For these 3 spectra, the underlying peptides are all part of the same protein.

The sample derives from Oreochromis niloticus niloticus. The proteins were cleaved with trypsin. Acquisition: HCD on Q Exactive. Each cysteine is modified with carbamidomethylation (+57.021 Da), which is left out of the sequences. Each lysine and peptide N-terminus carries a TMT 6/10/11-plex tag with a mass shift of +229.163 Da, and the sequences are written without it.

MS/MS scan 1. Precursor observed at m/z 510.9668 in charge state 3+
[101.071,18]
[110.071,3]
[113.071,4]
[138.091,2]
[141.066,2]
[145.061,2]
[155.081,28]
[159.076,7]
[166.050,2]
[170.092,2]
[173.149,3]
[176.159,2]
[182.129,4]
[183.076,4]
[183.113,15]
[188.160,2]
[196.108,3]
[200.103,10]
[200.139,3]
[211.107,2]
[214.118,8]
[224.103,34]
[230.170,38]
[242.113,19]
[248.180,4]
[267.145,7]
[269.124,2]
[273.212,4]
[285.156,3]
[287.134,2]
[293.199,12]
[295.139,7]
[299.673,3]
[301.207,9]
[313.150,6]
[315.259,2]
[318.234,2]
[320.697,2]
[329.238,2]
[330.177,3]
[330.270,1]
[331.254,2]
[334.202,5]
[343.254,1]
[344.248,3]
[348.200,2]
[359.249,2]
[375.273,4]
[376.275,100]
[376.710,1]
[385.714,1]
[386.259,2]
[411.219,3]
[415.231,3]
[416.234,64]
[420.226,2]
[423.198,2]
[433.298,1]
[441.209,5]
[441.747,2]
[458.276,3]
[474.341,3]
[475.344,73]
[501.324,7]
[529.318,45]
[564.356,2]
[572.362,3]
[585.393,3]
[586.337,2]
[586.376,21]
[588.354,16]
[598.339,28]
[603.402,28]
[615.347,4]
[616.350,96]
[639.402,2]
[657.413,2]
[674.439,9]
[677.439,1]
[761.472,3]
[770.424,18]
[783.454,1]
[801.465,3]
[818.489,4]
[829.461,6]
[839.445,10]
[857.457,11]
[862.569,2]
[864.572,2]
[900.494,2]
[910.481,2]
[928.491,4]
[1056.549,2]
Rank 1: ADLSPGSAQVK (0.99)
Matched peaks: 101.071 Imm-Q, 141.066 int SA-H2O, 145.061 int GS, 155.081 int PG, 159.076 int SA, 200.103 int AQ, 224.103 int SPG-H2O, 230.170 whole tag, 242.113 int SPG, 269.124 int SAQ-H2O, 273.212 a1, 287.134 int SAQ, 301.207 b1, 313.150 int PGSA, 359.249 y1-NH3, 376.275 y1, 416.234 b2, 441.209 int PGSAQ, 458.276 y7++, 475.344 y2, 501.324 a3, 529.318 b3, 585.393 y3-H2O, 586.376 y3-NH3, 588.354 a4, 598.339 b4-H2O, 603.402 y3, 616.350 b4, 657.413 y4-NH3, 674.439 y4, 761.472 y5, 770.424 b6, 801.465 y6-NH3, 818.489 y6, 829.461 a7, 839.445 b7-H2O, 857.457 b7, 900.494 a8, 910.481 b8-H2O, 928.491 b8, 1056.549 b9

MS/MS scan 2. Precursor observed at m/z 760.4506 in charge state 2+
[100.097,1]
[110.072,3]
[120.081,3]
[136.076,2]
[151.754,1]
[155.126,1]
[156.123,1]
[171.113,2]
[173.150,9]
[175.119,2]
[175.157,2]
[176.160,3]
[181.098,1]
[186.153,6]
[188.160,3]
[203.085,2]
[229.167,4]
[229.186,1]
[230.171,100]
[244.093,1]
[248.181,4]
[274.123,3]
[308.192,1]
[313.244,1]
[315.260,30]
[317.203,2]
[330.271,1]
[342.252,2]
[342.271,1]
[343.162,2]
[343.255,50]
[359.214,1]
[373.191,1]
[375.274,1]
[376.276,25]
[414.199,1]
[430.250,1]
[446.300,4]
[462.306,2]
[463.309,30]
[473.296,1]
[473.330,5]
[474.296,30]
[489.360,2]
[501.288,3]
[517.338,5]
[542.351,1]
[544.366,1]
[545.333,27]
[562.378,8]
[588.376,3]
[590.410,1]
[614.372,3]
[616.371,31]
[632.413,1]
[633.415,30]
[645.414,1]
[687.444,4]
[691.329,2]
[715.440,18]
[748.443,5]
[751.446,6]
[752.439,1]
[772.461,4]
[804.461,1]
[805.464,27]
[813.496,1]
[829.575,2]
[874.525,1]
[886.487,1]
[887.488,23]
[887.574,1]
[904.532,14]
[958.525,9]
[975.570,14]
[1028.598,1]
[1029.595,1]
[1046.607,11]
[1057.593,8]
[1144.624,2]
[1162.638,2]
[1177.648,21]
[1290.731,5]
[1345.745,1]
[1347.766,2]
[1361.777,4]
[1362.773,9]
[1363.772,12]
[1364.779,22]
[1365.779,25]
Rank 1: IMAAVGDAVSK (0.99)
Matched peaks: 171.113 int AV, 203.085 int MA, 230.171 whole tag, 244.093 int GDA, 274.123 int MAA, 315.260 a1, 343.162 int AVGD, 343.255 b1, 373.191 int MAAV, 376.276 y1, 446.300 a2, 463.309 y2, 474.296 b2, 517.338 a3, 544.366 y3-H2O, 545.333 b3, 562.378 y3, 588.376 a4, 616.371 b4, 633.415 y4, 687.444 a5, 715.440 b5, 748.443 y5, 751.446 p-H2O++, 772.461 b6, 805.464 y6, 887.488 b7, 904.532 y7, 958.525 b8, 975.570 y8, 1028.598 y9-H2O, 1029.595 a9, 1046.607 y9, 1057.593 b9, 1144.624 b10, 1177.648 y10

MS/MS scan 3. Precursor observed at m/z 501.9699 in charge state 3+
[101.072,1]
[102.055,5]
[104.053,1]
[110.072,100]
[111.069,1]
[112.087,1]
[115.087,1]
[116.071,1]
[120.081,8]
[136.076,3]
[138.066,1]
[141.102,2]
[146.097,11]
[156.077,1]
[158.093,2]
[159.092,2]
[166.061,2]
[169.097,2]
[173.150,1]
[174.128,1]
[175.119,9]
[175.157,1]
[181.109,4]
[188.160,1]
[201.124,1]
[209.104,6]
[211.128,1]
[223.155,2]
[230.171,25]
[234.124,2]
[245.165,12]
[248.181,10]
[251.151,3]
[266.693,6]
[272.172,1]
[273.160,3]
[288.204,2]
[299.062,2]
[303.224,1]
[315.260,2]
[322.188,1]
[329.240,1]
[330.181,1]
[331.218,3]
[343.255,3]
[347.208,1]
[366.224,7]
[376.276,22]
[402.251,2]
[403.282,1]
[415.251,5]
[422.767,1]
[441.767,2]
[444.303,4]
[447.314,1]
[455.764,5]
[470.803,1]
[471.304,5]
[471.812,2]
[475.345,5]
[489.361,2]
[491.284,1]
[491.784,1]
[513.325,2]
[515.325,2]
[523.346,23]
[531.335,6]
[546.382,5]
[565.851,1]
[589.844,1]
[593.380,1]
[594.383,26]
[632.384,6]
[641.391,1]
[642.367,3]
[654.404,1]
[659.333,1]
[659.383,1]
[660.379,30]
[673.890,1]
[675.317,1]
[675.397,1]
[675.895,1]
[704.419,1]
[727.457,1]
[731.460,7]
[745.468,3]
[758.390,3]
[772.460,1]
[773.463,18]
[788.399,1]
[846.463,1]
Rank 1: TLSELHAFK (0.99)
Matched peaks: 102.055 Imm-E, 110.072 Imm-H, 120.081 Imm-F, 181.109 int HA-CO, 201.124 int LS, 209.104 int HA, 223.155 int LH-CO, 230.171 whole tag, 251.151 int LH, 303.224 a1, 322.188 int LHA, 331.218 b1, 366.224 y4++, 376.276 y1, 422.767 y5++, 444.303 b2, 455.764 b6++, 491.284 b7++, 491.784 b7++ M+1, 513.325 b3-H2O, 523.346 y2, 531.335 b3, 594.383 y3, 632.384 a4, 642.367 b4-H2O, 660.379 b4, 745.468 a5, 773.463 b5

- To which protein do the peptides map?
  Hemoglobin subunit alpha-B (LOC109201896, A0A669CYL7).

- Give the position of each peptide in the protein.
  ADLSPGSAQVK (82-92), IMAAVGDAVSK (98-108), TLSELHAFK (118-126).

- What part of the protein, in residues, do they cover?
  11% of the protein: 31 of 286 residues.